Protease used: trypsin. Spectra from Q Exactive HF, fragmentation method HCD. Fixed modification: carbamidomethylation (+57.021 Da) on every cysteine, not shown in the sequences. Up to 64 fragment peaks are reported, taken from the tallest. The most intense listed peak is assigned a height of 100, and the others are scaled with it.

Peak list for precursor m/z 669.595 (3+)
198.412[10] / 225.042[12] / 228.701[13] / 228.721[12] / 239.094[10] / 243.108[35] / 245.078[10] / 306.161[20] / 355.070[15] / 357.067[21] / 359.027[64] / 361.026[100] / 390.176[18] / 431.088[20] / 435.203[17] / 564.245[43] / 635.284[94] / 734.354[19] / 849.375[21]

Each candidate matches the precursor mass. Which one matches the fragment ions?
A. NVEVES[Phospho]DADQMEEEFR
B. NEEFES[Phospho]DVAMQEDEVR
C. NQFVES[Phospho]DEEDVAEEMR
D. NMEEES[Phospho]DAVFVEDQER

The answer is C. A count of matched b and y ions gives 0 for A, 0 for B, 8 for C and 0 for D.

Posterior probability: 99%
Marked peaks: 635.28 y(5); 564.25 y(4); 243.11 b(2); 849.38 y(7); 306.16 y(2); 734.35 y(6); 390.18 b(3); 435.20 y(3); 245.08 int. DE